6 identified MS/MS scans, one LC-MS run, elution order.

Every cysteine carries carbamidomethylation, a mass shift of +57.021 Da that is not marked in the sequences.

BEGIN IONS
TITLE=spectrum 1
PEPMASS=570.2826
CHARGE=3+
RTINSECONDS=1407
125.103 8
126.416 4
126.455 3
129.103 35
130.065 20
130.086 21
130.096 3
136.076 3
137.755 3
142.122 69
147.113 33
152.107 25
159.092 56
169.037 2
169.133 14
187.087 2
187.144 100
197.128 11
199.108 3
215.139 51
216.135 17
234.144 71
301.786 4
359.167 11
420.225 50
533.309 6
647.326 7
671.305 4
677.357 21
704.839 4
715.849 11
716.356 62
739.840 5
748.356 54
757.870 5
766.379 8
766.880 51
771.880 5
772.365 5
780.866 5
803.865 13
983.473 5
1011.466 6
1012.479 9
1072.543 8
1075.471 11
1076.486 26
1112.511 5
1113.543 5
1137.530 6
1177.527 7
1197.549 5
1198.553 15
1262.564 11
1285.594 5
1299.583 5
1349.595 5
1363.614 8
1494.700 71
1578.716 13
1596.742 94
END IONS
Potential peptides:
  LTSDRPSQM[Oxidation]GSLWSK (90%)
Protein: L-type lectin-like domain-containing protein (SMACR_07079, A0A8S8ZP51)
Residues: 70-84
Taxon: Sordaria macrospora
What each peak is:
| m/z | ion |
|---|---|
| 129.103 | y1-H2O |
| 130.086 | y1-NH3 |
| 147.113 | y1 |
| 159.092 | Imm-W |
| 187.144 | a2 |
| 197.128 | b2-H2O |
| 215.139 | b2 |
| 216.135 | y2-H2O |
| 234.144 | y2 |
| 359.167 | int(SDR) |
| 420.225 | y3 |
| 533.309 | y4 |
| 677.357 | y6 |
| 1072.543 | y10-CH4SO |
| 1494.700 | y13 |
| 1578.716 | y14-NH3 |

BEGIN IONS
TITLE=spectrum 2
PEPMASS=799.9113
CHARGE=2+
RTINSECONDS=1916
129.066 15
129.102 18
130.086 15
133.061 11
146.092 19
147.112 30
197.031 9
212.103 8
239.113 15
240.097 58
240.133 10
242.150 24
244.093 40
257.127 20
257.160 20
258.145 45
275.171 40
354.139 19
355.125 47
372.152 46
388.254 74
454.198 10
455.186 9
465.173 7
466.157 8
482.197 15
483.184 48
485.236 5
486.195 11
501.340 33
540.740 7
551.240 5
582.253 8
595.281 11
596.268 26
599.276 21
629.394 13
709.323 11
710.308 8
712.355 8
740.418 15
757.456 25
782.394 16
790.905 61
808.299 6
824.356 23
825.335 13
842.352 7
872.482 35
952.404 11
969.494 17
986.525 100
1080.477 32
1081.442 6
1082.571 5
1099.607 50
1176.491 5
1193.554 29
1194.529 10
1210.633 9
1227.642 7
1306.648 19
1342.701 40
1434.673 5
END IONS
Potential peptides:
  QQDQLNDQQILQK (99%)
Protein: Geranylgeranyl transferase type-2 subunit alpha (SMACR_02326, A0A8S8ZYE0)
Residues: 151-163
Taxon: Sordaria macrospora
What each peak is:
| m/z | ion |
|---|---|
| 129.102 | y1-H2O |
| 130.086 | y1-NH3 |
| 147.112 | y1 |
| 239.113 | b2-H2O |
| 240.097 | b2-NH3 |
| 242.150 | int(QL) |
| 244.093 | int(QD) |
| 257.127 | b2 |
| 257.160 | y2-H2O |
| 258.145 | y2-NH3 |
| 275.171 | y2 |
| 354.139 | b3-H2O |
| 355.125 | b3-NH3 |
| 372.152 | b3 |
| 388.254 | y3 |
| 482.197 | b4-H2O |
| 483.184 | b4-NH3 |
| 485.236 | int(QDQL) |
| 486.195 | int(NDQQ) |
| 501.340 | y4 |
| 595.281 | b5-H2O |
| 596.268 | b5-NH3 |
| 629.394 | y5 |
| 709.323 | b6-H2O |
| 710.308 | b6-NH3 |
| 757.456 | y6 |
| 790.905 | parent-H2O++ |
| 824.356 | b7-H2O |
| 825.335 | b7-NH3 |
| 872.482 | y7 |
| 952.404 | b8-H2O |
| 969.494 | y8-NH3 |
| 986.525 | y8 |
| 1080.477 | b9-H2O |
| 1081.442 | b9-NH3 |
| 1082.571 | y9-NH3 |
| 1099.607 | y9 |
| 1193.554 | b10-H2O |
| 1194.529 | b10-NH3 |
| 1210.633 | y10-NH3 |
| 1306.648 | b11-H2O |
| 1342.701 | y11 |

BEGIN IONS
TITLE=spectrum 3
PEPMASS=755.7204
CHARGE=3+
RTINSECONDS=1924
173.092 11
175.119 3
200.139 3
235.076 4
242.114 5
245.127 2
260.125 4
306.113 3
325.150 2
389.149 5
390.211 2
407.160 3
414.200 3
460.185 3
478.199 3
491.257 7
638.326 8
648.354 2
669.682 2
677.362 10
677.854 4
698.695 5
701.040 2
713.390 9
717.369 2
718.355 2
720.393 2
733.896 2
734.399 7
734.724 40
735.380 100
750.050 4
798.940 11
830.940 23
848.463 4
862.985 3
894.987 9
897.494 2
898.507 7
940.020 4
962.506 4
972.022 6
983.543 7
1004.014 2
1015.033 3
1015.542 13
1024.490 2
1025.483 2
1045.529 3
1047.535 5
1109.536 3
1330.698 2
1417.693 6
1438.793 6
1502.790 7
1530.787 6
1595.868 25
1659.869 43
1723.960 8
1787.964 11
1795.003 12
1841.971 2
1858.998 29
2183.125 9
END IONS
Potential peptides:
  TASM[Oxidation]AKPRPISM[Oxidation]NLPFTGASR (99%)
Protein: Linoleate diol synthase (SMACR_09193, A0A8S9A3N1)
Residues: 36-56
Taxon: Sordaria macrospora
What each peak is:
| m/z | ion |
|---|---|
| 173.092 | b2 |
| 175.119 | y1 |
| 200.139 | int(AK) |
| 235.076 | int(SM[Oxidation]) |
| 242.114 | b3-H2O |
| 245.127 | y2-NH3 |
| 260.125 | b3 |
| 306.113 | int(ASM[Oxidation]) |
| 389.149 | b4-H2O |
| 390.211 | y4 |
| 407.160 | b4 |
| 414.200 | b5-CH4SO |
| 460.185 | b5-H2O |
| 478.199 | b5 |
| 491.257 | y5 |
| 638.326 | y6 |
| 717.369 | y7-H2O |
| 718.355 | y7-NH3 |
| 735.380 | y7 |
| 750.050 | parent-NH3+++ |
| 848.463 | y8 |
| 962.506 | y9 |
| 1109.536 | y10 |
| 1417.693 | b13 |
| 1502.790 | a14 |
| 1530.787 | b14 |
| 1595.868 | y15-CH4SO |
| 1659.869 | y15 |
| 1723.960 | y16-CH4SO |
| 1787.964 | y16 |
| 1795.003 | y17-CH4SO |
| 1841.971 | y17-NH3 |
| 1858.998 | y17 |

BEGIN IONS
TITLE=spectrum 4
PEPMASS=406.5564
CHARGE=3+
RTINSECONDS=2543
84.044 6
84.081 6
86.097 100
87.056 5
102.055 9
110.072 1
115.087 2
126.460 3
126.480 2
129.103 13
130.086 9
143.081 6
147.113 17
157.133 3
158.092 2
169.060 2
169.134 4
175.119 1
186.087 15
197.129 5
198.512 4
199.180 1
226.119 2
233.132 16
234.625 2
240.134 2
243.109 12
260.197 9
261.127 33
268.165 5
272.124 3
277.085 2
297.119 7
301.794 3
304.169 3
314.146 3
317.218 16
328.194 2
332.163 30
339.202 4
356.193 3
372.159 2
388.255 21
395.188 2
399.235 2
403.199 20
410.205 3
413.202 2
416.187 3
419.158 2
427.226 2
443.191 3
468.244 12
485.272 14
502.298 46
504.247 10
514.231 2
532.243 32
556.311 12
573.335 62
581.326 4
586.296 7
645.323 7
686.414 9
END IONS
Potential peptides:
  M[Oxidation]LAAEIANAGLK (99%)
Protein: Uncharacterized protein (SMACR_06851, A0A8S8ZPC3)
Residues: 274-285
Taxon: Sordaria macrospora
What each peak is:
| m/z | ion |
|---|---|
| 84.044 | Imm-E-H2O |
| 84.081 | Imm-K-NH3 |
| 86.097 | Imm-L/I |
| 87.056 | Imm-N |
| 102.055 | Imm-E |
| 115.087 | int(AA-CO) |
| 129.103 | y1-H2O |
| 130.086 | y1-NH3 |
| 143.081 | int(AA) |
| 147.113 | y1 |
| 158.092 | int(AN-CO) |
| 186.087 | int(AN) |
| 197.129 | b2-CH4SO |
| 233.132 | a2 |
| 243.109 | int(NAG) |
| 260.197 | y2 |
| 261.127 | b2 |
| 268.165 | b3-CH4SO |
| 272.124 | int(AAE) |
| 304.169 | a3 |
| 314.146 | int(ANAG) |
| 317.218 | y3 |
| 332.163 | b3 |
| 339.202 | b4-CH4SO |
| 356.193 | int(NAGL) |
| 388.255 | y4 |
| 403.199 | b4 |
| 468.244 | b5-CH4SO |
| 485.272 | y5-NH3 |
| 502.298 | y5 |
| 504.247 | a5 |
| 514.231 | b5-H2O |
| 532.243 | b5 |
| 556.311 | y6-NH3 |
| 573.335 | y6 |
| 581.326 | b6-CH4SO |
| 645.323 | b6 |
| 686.414 | y7 |

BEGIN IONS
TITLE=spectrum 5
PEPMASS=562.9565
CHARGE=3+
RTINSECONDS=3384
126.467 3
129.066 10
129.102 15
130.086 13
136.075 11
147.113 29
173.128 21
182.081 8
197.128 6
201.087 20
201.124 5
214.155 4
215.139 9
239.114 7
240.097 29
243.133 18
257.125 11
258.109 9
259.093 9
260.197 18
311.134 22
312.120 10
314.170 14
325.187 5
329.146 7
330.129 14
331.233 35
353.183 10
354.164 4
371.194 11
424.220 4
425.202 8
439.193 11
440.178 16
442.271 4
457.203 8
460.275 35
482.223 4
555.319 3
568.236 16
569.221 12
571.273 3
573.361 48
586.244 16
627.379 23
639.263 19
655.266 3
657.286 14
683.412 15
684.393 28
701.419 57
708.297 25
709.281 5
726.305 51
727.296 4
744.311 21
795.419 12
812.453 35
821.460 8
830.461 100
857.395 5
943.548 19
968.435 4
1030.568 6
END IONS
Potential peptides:
  QQAEEASLEQLEALK (99%)
Protein: Uncharacterized protein (SMACR_03465, A0A8S8ZXP4)
Residues: 869-883
Taxon: Sordaria macrospora
What each peak is:
| m/z | ion |
|---|---|
| 129.102 | y1-H2O |
| 130.086 | y1-NH3 |
| 147.113 | y1 |
| 173.128 | int(SL-CO) |
| 201.087 | int(AE) |
| 201.124 | int(SL) |
| 215.139 | int(LE-CO) |
| 239.114 | b2-H2O |
| 240.097 | b2-NH3 |
| 243.133 | int(LE) |
| 257.125 | b2 |
| 258.109 | int(EQ) |
| 259.093 | int(EE) |
| 260.197 | y2 |
| 311.134 | b3-NH3 |
| 312.120 | int(AEE-H2O) |
| 314.170 | int(LEA) |
| 329.146 | int(QAE) |
| 330.129 | int(AEE) |
| 331.233 | y3 |
| 353.183 | int(LEQ-H2O) |
| 371.194 | int(LEQ) |
| 439.193 | b4-H2O |
| 440.178 | b4-NH3 |
| 442.271 | y4-H2O |
| 457.203 | b4 |
| 460.275 | y4 |
| 568.236 | b5-H2O |
| 569.221 | b5-NH3 |
| 573.361 | y5 |
| 586.244 | b5 |
| 639.263 | b6-H2O |
| 657.286 | b6 |
| 683.412 | y6-H2O |
| 684.393 | y6-NH3 |
| 701.419 | y6 |
| 726.305 | b7-H2O |
| 727.296 | b7-NH3 |
| 744.311 | b7 |
| 812.453 | y7-H2O |
| 830.461 | y7 |
| 857.395 | b8 |
| 943.548 | y8 |
| 968.435 | b9-H2O |
| 1030.568 | y9 |

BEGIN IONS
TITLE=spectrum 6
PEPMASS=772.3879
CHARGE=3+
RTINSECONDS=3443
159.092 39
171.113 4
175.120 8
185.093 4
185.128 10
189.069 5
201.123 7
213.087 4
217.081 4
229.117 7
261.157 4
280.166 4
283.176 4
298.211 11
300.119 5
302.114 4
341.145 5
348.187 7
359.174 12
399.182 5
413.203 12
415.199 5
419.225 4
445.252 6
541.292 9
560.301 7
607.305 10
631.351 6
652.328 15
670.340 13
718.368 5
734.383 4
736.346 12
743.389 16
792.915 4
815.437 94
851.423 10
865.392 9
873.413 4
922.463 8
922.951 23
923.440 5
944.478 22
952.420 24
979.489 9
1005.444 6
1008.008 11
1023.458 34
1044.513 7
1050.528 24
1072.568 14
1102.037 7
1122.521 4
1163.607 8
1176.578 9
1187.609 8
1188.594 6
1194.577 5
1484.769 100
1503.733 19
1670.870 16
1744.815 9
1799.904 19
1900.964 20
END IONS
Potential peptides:
  IDWTESVPSLDKEPSASGAAVR (99%)
Protein: Uncharacterized protein (SMACR_02361, A0A8S8ZX51)
Residues: 398-419
Taxon: Sordaria macrospora
What each peak is:
| m/z | ion |
|---|---|
| 159.092 | Imm-W |
| 171.113 | int(AV) |
| 175.120 | y1 |
| 185.093 | int(PS) |
| 201.123 | a2 |
| 217.081 | int(ES) |
| 229.117 | b2 |
| 302.114 | int(DW) |
| 413.203 | int(ESVP) |
| 415.199 | b3 |
| 631.351 | y7 |
| 670.340 | int(PSLDKE) |
| 734.383 | y15-NH3++ |
| 815.437 | y9 |
| 944.478 | y10 |
| 1072.568 | y11 |
| 1187.609 | y12 |
| 1484.769 | y15 |
| 1670.870 | y17 |
| 1799.904 | y18 |
| 1900.964 | y19 |

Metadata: Taxonomy: Sordaria macrospora. Conditions of this sample: strain: R19027 (wild type); genotype: wild type; genome: PRJNA391581; material: mycelium; time: 7 days; medium: BMM liquid medium; method: trypsin digestion, pH 8. Digestion: trypsin.